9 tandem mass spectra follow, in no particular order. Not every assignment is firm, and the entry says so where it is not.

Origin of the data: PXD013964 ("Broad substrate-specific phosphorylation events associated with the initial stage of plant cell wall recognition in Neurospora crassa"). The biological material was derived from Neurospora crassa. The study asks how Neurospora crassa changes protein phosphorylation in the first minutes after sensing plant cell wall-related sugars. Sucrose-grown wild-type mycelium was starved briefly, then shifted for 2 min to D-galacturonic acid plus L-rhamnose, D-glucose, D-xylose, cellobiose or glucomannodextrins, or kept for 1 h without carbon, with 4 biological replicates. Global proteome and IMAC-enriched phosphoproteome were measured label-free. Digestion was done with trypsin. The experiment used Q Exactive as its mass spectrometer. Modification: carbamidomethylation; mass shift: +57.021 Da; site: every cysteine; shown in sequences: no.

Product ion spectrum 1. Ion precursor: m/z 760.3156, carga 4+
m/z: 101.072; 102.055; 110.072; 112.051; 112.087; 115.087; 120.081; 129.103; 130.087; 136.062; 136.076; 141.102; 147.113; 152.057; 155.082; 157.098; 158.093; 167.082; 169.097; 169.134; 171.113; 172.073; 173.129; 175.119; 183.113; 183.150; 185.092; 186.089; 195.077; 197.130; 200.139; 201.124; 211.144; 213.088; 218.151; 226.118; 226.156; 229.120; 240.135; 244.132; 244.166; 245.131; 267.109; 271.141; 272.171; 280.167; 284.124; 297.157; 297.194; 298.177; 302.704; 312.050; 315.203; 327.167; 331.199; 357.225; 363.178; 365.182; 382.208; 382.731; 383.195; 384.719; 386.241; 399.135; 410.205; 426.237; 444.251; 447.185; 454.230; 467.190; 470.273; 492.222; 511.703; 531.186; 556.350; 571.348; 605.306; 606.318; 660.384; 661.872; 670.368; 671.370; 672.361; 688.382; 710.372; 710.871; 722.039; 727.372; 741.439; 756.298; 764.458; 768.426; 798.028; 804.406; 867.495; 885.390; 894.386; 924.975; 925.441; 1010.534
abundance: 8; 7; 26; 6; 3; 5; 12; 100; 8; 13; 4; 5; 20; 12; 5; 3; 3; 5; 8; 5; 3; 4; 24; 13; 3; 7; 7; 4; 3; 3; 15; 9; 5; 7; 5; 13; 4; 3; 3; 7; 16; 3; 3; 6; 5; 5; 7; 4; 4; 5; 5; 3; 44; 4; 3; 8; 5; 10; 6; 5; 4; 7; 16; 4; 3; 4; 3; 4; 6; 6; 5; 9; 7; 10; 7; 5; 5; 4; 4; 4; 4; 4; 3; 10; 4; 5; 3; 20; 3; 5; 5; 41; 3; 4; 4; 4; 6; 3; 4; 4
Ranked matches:
1) QGT[Phospho]M[Oxidation]DPGAHELPGSDTEDHYSDAISSPK (65%)
2) QGTM[Oxidation]DPGAHELPGSDTEDHY[Phospho]SDAISSPK (10%)
3) QGTM[Oxidation]DPGAHELPGS[Phospho]DTEDHYSDAISSPK (5%)
The doubt is over which residue is modified.
Identified fragments under the best match:
147.113 y1 +K
244.166 y2 +P
331.199 y3 +S
804.406 y8
186.089 b2 +QG
129.103 y1-H2O
130.087 y1-NH3
226.156 y2-H2O
157.098 y3-H2O 2+
894.386 y17-H2O 2+
531.186 b5-H3PO4
756.298 b8-H3PO4
447.185 b9-H3PO4 2+
511.703 b10-H3PO4 2+
101.072 a1
158.093 a2
102.055 Imm-E
110.072 Imm-H
136.076 Imm-Y

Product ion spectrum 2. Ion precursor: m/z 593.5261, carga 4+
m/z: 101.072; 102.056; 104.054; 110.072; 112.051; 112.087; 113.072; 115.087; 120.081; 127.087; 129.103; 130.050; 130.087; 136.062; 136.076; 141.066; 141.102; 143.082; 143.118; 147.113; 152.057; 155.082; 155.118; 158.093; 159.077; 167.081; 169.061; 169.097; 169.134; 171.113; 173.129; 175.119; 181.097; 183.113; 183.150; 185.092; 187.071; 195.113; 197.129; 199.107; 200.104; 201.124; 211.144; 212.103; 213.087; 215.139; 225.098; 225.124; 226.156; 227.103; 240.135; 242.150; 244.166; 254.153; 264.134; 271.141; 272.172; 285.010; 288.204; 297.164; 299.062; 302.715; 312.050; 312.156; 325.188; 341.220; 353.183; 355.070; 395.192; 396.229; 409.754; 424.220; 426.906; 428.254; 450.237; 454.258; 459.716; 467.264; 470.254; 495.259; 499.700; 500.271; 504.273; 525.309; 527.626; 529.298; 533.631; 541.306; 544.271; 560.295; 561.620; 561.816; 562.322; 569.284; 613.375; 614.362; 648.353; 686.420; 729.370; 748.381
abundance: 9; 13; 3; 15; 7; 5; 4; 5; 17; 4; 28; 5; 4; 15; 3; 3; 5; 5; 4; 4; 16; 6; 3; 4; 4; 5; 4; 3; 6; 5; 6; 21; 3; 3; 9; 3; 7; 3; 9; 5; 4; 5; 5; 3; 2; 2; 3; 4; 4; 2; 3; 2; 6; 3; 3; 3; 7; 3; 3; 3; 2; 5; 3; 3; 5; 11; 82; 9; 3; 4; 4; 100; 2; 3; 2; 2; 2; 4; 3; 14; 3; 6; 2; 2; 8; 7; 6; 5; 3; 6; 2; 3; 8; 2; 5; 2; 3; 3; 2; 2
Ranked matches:
1) SGEPLT[Phospho]KVDS[Phospho]AVQGLEATSPPK (35%)
2) S[Phospho]GEPLTKVDS[Phospho]AVQGLEATSPPK (35%)
3) S[Phospho]GEPLT[Phospho]KVDSAVQGLEATSPPK (10%)
The doubt is over which residue is modified.
Identified fragments under the best match:
147.113 y1 +K
244.166 y2 +P
341.220 y3 +P
171.113 y3 2+
428.254 y4 +S
529.298 y5 +T
729.370 y7 +EA
129.103 y1-H2O
130.087 y1-NH3
226.156 y2-H2O
101.072 Imm-Q
102.056 Imm-E

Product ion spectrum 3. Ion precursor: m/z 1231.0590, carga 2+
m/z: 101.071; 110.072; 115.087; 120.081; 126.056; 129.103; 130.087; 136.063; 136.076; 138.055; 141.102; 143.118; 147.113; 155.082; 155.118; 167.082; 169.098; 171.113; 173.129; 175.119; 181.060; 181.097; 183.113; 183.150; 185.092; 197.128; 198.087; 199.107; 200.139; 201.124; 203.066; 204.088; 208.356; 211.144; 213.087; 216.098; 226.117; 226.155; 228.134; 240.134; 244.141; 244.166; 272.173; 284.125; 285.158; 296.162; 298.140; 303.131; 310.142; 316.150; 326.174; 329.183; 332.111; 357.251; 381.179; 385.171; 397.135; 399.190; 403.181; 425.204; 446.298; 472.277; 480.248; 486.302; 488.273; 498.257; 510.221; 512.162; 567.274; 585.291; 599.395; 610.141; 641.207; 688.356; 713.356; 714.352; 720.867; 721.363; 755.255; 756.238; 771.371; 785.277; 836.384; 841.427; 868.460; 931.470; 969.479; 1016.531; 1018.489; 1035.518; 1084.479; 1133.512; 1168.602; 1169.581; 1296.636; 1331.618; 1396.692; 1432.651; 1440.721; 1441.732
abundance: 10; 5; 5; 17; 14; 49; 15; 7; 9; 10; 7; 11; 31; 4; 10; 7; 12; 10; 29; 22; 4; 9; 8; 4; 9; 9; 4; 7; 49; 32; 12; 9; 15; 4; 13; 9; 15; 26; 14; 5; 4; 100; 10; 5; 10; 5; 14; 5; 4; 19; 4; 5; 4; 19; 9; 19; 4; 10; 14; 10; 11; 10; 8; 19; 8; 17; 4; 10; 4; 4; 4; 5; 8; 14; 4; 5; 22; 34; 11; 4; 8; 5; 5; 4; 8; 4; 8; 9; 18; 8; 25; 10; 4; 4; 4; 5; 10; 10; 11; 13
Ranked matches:
1) TVDSLSTNITTPDLS[Phospho]DCDSLVK (90%)
2) TVDSLSTNITT[Phospho]PDLSDCDSLVK (5%)
The doubt is over which residue is modified.
PTMs: phosphorylation on S15
Backbone bonds with an ion: 8 of 21
Identified fragments under the best match:
147.113 y1 +K
446.298 y4 +SLV
721.363 y6 +CD
836.384 y7 +D
201.124 b2 +TV
316.150 b3 +D
403.181 b4 +S
931.470 b9
129.103 y1-H2O
130.087 y1-NH3
1018.489 y9-H3PO4
1133.512 y10-H3PO4
1331.618 y12-H3PO4
1432.651 y13-H3PO4
183.113 b2-H2O
298.140 b3-H2O
385.171 b4-H2O
498.257 b5-H2O
585.291 b6-H2O
1440.721 b14-H2O
173.129 a2
303.131 STN internal
326.174 PDL internal
329.183 TNI internal
1441.732 b14-H2O isotope

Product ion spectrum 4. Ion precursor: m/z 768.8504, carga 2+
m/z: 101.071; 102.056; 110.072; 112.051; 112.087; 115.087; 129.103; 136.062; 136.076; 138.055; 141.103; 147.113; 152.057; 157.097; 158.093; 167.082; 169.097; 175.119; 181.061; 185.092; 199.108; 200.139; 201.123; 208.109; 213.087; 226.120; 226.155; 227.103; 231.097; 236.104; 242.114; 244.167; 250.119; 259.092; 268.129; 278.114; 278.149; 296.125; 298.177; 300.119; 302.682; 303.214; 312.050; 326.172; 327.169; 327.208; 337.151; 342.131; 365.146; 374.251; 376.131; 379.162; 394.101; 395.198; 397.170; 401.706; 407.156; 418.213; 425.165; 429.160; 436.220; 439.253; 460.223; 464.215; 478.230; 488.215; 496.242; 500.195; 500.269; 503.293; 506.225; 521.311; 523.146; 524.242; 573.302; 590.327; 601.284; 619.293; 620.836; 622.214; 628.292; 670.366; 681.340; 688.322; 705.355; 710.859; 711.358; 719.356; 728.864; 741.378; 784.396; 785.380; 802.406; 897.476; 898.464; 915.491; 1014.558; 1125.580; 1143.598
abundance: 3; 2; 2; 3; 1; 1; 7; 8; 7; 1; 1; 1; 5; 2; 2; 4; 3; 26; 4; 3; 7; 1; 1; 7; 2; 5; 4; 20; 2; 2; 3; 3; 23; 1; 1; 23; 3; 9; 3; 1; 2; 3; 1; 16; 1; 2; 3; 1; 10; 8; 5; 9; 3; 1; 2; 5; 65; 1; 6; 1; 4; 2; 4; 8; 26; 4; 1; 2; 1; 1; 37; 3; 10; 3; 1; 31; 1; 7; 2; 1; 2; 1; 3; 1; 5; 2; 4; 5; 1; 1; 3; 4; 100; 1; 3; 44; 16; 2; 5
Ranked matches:
1) [Acetyl]-SS[Phospho]PEVLPDSEAKR (75%)
2) [Acetyl]-S[Phospho]SPEVLPDSEAKR (25%)
The doubt is over which residue is modified.
Identified fragments under the best match:
175.119 y1 +R
303.214 y2 +K
374.251 y3 +A
503.293 y4 +E
590.327 y5 +S
705.355 y6 +D
802.406 y7 +P
401.706 y7 2+
915.491 y8 +L
1014.558 y9 +V
1143.598 y10 +E
620.836 y11 2+ +P
394.101 b3 +[Acetyl]-SS[Phospho]P
523.146 b4 +E
622.214 b5 +V
158.093 y1-NH3
573.302 y5-NH3
688.322 y6-NH3
784.396 y7-H2O
785.380 y7-NH3
897.476 y8-H2O
898.464 y8-NH3
1125.580 y10-H2O
296.125 b3-H3PO4
425.165 b4-H3PO4
102.056 a1
185.092 PD-CO internal
199.108 PE-CO internal
200.139 AK internal
213.087 PD internal
227.103 PE internal
300.119 PDS internal
326.172 PEV internal
429.160 PDSE internal
439.253 PEVL internal
500.195 PDSEA internal
628.292 PDSEAK internal
112.087 Imm-R-NH3

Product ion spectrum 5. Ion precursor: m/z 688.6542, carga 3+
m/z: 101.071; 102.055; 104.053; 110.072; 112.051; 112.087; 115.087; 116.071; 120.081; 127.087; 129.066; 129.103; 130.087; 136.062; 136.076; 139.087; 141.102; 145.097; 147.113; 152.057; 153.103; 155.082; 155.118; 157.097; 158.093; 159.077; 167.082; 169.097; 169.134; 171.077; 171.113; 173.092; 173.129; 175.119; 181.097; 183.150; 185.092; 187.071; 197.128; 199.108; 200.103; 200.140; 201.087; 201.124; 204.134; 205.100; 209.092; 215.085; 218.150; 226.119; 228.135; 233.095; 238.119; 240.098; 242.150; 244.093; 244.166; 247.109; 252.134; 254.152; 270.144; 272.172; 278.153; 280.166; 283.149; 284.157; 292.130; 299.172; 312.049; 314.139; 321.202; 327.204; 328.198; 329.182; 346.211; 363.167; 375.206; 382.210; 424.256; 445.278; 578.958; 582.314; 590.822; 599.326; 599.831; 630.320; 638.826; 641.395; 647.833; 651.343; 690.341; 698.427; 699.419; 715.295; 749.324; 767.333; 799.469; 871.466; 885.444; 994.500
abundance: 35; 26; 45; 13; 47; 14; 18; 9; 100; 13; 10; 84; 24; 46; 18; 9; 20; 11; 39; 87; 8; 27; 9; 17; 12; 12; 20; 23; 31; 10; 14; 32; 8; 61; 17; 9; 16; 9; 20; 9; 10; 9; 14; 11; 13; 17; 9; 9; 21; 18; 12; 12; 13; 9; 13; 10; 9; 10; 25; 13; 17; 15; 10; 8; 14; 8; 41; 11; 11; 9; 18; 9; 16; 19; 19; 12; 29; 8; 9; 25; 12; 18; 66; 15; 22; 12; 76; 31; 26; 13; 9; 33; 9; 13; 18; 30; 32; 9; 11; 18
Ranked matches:
1) KTS[Phospho]TSS[Phospho]LPATMTGPVVQAK (25%)
2) KTSTS[Phospho]S[Phospho]LPATMTGPVVQAK (20%)
3) KT[Phospho]STSS[Phospho]LPATMTGPVVQAK (15%)
4) KTST[Phospho]SS[Phospho]LPATMTGPVVQAK (10%)
The doubt is over which residue is modified.
Identified fragments under the best match:
147.113 y1 +K
218.150 y2 +A
346.211 y3 +Q
445.278 y4 +V
641.395 y6 +PV
321.202 y6 2+
698.427 y7 +G
799.469 y8 +T
129.103 y1-H2O
130.087 y1-NH3
200.140 y2-H2O
201.124 y2-NH3
328.198 y3-H2O
329.182 y3-NH3
299.172 b3-H3PO4
767.333 b7-H3PO4
101.071 Imm-Q
104.053 Imm-M

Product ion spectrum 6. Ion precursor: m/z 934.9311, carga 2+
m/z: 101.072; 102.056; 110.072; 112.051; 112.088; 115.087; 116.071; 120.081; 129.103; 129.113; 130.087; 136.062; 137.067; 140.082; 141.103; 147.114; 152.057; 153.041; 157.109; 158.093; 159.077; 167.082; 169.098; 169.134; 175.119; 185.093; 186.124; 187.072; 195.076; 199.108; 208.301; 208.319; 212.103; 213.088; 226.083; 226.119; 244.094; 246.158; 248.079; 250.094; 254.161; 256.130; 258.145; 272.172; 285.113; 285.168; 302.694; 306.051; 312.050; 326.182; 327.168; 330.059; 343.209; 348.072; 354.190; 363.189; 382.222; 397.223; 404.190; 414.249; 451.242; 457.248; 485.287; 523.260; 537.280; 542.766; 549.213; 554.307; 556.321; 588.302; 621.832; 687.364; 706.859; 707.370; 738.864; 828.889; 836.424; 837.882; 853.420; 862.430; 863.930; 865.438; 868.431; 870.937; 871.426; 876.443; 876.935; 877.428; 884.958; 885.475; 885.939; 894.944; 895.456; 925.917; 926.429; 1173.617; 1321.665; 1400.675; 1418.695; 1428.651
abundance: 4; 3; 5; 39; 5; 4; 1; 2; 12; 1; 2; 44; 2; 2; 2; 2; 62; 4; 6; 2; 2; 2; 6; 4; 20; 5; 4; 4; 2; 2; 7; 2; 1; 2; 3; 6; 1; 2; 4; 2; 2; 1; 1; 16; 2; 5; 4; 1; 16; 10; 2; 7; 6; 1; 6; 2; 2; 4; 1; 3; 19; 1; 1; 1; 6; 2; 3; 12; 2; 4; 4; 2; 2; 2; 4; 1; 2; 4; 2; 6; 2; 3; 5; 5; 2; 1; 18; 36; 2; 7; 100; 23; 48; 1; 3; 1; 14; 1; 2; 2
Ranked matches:
1) RQS[Phospho]SNTNSNIMAAAPAR (45%)
2) RQSSNTNS[Phospho]NIMAAAPAR (25%)
3) RQSSNT[Phospho]NSNIMAAAPAR (10%)
4) RQSS[Phospho]NTNSNIMAAAPAR (5%)
The doubt is over which residue is modified.
Identified fragments under the best match:
175.119 y1 +R
246.158 y2 +A
343.209 y3 +P
414.249 y4 +A
485.287 y5 +A
556.321 y6 +A
687.364 y7 +M
285.168 b2 +RQ
157.109 y1-H2O
158.093 y1-NH3
326.182 y3-NH3
397.223 y4-NH3
1400.675 y14-NH3
354.190 b3-H3PO4
542.766 b10-H3PO4 2+
1428.651 b14-H3PO4
129.113 a1
885.939 parent-H3PO4 2+
925.917 parent-H2O 2+
926.429 parent-NH3 2+
101.072 Imm-Q
112.088 Imm-R-NH3

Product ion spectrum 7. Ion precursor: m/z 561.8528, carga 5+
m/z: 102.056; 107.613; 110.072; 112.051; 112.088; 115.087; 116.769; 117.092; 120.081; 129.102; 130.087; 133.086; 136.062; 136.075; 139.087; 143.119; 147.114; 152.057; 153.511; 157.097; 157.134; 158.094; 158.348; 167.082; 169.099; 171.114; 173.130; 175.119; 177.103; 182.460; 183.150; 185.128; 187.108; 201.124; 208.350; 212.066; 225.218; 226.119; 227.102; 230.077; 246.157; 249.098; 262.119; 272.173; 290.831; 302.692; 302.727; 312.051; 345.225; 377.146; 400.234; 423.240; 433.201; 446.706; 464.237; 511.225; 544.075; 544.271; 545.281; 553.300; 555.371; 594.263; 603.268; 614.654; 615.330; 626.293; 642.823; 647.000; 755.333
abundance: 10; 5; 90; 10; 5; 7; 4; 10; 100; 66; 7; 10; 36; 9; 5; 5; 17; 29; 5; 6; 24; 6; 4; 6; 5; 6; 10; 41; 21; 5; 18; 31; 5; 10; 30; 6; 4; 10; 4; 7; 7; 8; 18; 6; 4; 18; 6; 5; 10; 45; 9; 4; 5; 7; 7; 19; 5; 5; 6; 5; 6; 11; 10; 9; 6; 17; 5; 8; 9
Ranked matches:
1) REPGADEHEPSM[Oxidation]VAGHEHTS[Phospho]PLVAR (70%)
2) REPGADEHEPS[Phospho]M[Oxidation]VAGHEHTSPLVAR (10%)
3) REPGADEHEPSM[Oxidation]VAGHEHT[Phospho]SPLVAR (10%)
The doubt is over which residue is modified.
Identified fragments under the best match:
175.119 y1 +R
246.157 y2 +A
345.225 y3 +V
555.371 y5 +PL
626.293 b6
755.333 b7 +E
446.706 b8 2+ +H
511.225 b9 2+ +E
603.268 b11 2+ +PS
158.094 y1-NH3
594.263 b11-H2O 2+
226.119 PGA internal
102.056 Imm-E
110.072 Imm-H
112.088 Imm-R-NH3

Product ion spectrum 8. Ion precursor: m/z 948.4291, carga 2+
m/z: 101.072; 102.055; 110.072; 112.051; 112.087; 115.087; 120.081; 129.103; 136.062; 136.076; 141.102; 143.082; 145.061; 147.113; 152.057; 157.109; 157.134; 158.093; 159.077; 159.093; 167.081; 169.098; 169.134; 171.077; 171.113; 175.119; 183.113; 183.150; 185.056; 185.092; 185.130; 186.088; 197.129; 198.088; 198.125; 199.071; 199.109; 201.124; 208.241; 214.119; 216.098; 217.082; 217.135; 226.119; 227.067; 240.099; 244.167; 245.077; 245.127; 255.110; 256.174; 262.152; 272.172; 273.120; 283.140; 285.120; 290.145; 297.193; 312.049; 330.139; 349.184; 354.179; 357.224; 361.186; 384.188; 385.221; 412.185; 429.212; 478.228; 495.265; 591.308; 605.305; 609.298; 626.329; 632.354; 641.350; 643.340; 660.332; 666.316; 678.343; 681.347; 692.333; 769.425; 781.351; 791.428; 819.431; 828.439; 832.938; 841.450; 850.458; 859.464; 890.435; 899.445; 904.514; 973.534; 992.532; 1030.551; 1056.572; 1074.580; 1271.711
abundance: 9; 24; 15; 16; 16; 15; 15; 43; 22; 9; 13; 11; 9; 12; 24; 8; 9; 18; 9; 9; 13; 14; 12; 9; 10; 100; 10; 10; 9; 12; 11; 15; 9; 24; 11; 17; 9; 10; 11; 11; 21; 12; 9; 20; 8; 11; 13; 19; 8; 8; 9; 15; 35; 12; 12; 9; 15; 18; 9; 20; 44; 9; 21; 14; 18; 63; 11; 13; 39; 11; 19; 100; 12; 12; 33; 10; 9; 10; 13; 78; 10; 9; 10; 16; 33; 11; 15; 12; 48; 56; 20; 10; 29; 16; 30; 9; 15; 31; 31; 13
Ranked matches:
1) GSANVS[Phospho]KTS[Phospho]LISIESSR (90%)
2) GSANVS[Phospho]KT[Phospho]SLISIESSR (5%)
The doubt is over which residue is modified.
PTMs: phosphorylation on S6 and phosphorylation on S9
Backbone bonds with an ion: 12 of 16
Identified fragments under the best match:
175.119 y1 +R
262.152 y2 +S
349.184 y3 +S
478.228 y4 +E
591.308 y5 +I
678.343 y6 +S
791.428 y7 +I
904.514 y8 +L
145.061 b2 +GS
216.098 b3 +A
330.139 b4 +N
429.212 b5 +V
157.109 y1-H2O
158.093 y1-NH3
245.127 y2-NH3
660.332 y6-H2O
973.534 y9-H3PO4
1074.580 y10-H3PO4
198.088 b3-H2O
412.185 b5-NH3
626.329 b7-H3PO4
899.445 parent-H3PO4 2+
255.110 SAN-H2O internal
273.120 SAN internal
102.055 Imm-E
112.087 Imm-R-NH3

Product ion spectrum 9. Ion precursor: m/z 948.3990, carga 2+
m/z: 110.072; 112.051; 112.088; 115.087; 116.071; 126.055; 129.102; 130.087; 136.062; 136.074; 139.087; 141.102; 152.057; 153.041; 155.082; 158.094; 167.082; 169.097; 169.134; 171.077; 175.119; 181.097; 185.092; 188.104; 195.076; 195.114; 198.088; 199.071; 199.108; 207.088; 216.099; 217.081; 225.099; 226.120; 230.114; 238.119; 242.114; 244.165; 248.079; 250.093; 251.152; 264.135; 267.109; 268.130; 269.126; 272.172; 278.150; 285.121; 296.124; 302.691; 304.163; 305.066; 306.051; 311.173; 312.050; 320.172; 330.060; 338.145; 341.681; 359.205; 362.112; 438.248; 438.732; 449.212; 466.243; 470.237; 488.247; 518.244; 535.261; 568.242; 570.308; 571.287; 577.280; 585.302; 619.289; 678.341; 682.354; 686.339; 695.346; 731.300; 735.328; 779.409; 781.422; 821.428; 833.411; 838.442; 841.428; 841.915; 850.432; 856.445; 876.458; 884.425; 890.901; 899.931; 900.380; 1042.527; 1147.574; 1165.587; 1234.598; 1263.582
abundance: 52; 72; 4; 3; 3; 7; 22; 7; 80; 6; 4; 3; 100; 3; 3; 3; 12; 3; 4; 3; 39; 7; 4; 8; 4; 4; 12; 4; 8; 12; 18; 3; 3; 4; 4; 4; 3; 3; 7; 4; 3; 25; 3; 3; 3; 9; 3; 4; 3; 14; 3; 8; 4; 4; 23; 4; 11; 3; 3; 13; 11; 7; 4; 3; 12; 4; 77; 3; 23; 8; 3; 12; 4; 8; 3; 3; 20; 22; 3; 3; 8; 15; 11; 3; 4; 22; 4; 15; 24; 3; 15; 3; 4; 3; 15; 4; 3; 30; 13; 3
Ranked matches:
1) NTLHS[Phospho]PTEGPLT[Phospho]PSER (99%)
PTMs: phosphorylation on S5 and phosphorylation on T12
Backbone bonds with an ion: 6 of 15
Identified fragments:
175.119 y1 +R
304.163 y2 +E
488.247 y4 +PS
1263.582 y11
216.099 b2 +NT
466.243 b4 +LH
158.094 y1-NH3
470.237 y4-H2O
571.287 y5-H3PO4
781.422 y7-H3PO4
838.442 y8-H3PO4
1165.587 y11-H3PO4
735.328 y13-H3PO4 2+
198.088 b2-H2O
199.071 b2-NH3
311.173 b3-H2O
449.212 b4-NH3
535.261 b5-H3PO4
188.104 a2
438.248 a4
110.072 Imm-H
112.088 Imm-R-NH3